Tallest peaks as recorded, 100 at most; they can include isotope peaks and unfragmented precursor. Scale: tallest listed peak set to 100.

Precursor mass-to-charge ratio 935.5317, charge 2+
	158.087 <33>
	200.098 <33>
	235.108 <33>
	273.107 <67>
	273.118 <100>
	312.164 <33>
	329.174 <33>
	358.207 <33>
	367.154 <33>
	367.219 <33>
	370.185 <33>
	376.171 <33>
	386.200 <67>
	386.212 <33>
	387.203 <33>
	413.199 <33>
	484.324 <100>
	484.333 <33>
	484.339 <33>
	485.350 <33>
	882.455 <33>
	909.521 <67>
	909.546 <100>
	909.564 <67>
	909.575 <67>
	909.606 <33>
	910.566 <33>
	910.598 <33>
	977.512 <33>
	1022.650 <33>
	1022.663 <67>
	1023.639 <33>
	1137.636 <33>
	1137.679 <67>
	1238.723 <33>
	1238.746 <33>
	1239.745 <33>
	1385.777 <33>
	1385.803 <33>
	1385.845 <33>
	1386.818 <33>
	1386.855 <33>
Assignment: GSQLVFTDLPNTLPVLR
Conf.: high, 99%
Formula: C85H140N22O25; Calculated mass: 1869.0360 Da; Precursor error: +6.9 ppm; Matched intensity: 33%; Cleavages seen: 8 of 16; Protein match: Flagellar associated protein (CHLRE_02g081050v5, A0A2K3E0J7); Location: 312-328; Species: Chlamydomonas reinhardtii; Stretches of unproven order: G1-Q3, P10-L13, P14-R17
Identified fragments: 484.324: y4 | 909.546: y8 | 1022.650: y9 | 1137.679: y10 | 1238.723: y11 | 1385.777: y12 | 273.118: b3 | 386.200: b4 | 358.207: a4 | 387.203: b4 iso1

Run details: Organism of origin: Chlamydomonas reinhardtii. Phosphoproteomics of Chlamydomonas reinhardtii wild type and phototropin mutant cells to find kinases in the phototropin signaling pathway. Cells were dark acclimated and then exposed to blue light. Enzyme used for proteolysis: trypsin. Which instrument? TripleTOF 5600.